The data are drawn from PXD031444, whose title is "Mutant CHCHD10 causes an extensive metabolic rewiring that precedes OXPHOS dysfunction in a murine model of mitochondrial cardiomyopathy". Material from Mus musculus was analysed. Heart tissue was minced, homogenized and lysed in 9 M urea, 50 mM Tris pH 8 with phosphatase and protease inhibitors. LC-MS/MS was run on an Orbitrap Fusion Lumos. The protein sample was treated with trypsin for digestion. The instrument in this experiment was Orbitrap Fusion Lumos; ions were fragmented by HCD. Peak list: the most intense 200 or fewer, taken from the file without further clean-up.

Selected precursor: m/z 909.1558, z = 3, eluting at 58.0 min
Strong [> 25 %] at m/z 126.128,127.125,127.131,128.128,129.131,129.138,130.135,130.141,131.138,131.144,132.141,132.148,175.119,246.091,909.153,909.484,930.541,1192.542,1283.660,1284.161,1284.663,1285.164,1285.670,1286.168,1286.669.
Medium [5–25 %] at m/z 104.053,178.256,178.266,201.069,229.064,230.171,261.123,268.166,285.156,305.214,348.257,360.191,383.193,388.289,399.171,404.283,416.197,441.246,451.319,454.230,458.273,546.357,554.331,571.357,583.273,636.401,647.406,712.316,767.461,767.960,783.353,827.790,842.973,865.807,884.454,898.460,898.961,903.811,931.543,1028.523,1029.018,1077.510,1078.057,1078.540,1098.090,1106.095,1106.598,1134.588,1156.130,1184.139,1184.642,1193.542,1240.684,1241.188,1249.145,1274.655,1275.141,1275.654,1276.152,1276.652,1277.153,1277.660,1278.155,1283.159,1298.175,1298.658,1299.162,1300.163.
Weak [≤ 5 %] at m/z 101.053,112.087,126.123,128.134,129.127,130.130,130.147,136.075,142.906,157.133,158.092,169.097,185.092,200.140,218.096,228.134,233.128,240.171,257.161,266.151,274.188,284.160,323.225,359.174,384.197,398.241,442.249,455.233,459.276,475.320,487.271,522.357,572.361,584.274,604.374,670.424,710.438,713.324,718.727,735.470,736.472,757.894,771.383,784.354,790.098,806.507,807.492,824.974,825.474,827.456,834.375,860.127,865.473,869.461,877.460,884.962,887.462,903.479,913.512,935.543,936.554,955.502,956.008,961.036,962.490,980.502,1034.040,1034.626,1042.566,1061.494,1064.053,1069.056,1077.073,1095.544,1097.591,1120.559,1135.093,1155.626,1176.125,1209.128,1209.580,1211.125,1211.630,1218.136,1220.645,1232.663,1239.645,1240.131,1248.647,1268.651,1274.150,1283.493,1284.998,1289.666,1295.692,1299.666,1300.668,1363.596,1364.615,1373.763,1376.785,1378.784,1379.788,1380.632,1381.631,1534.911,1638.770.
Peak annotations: y1+ at 175.119, y2+ at 274.188, y4+ at 458.273, y5+ at 571.357, y6+ at 670.424, y8+ at 930.541, y10++ at 710.438, y11++ at 767.461, y12++ at 824.974, y17++ at 1106.095, y18++ at 1155.626, y19++ at 1184.139, y20++ at 1240.684, y20+++ at 827.456, y21+++ at 865.473, b2+ at 246.091, b3+ at 359.174, b4+ at 416.197, b9+ at 962.490, b10+ at 1077.510, b11+ at 1192.542, b13+ at 1363.596, b14++ at 898.460, b16++ at 1028.523, b17++ at 1078.057, b18++ at 1134.588, y1-NH3+ at 158.092, y2-NH3+ at 257.161, y4-NH3+ at 441.246, y5-NH3+ at 554.331, y8-NH3+ at 913.512, y17-NH3++ at 1097.591, b2-NH3+ at 229.064, b4-NH3+ at 399.171, b17-H2O++ at 1069.056, a2+ at 218.096, parent-NH3+++ at 903.479, parent+++ at 909.153, int. VGA at 228.134, int. PSV-H2O at 266.151, int. PSV at 284.160, int. NLG at 285.156, int. PYV at 360.191, int. NGK(+304.21) at 604.374, Imm-M at 104.053, Imm-R-NH3 at 112.087, Imm-Y at 136.075, intact tag at 305.214, reporter at 126.123, reporter at 126.128, reporter at 127.125, reporter at 127.131, reporter at 128.128, reporter at 128.134, reporter at 129.127, reporter at 129.131, reporter at 129.138, reporter at 130.130, reporter at 130.135, reporter at 130.141, reporter at 130.147, reporter at 131.138, reporter at 131.144, reporter at 132.141, reporter at 132.148, y4-NH3+ M+1 at 442.249, y4+ M+1 at 459.276, y5+ M+1 at 572.361, y11++ M+1 at 767.960, y12++ M+1 at 825.474, y20+++ M+1 at 827.790, y21+++ M+1 at 865.807, b14++ M+1 at 898.961, parent-NH3+++ M+1 at 903.811, parent+++ M+1 at 909.484, y8+ M+1 at 931.543, b16++ M+1 at 1029.018, y17-NH3++ M+1 at 1098.090, y17++ M+1 at 1106.598, b18++ M+1 at 1135.093, y19++ M+1 at 1184.642, b11+ M+1 at 1193.542, y20++ M+1 at 1241.188
Suggested sequence: MNLGVGAYRDDNGK(+304.21)PYVLPSVR [0.99]
Molecular formula: C114[13C]7H194N32[15N]2O35S | Matched intensity: 59% | Bonds covered: 16 of 21 | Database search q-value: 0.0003 | Residues the ladder does not order: G6-R9, P15-Y16, P19-S20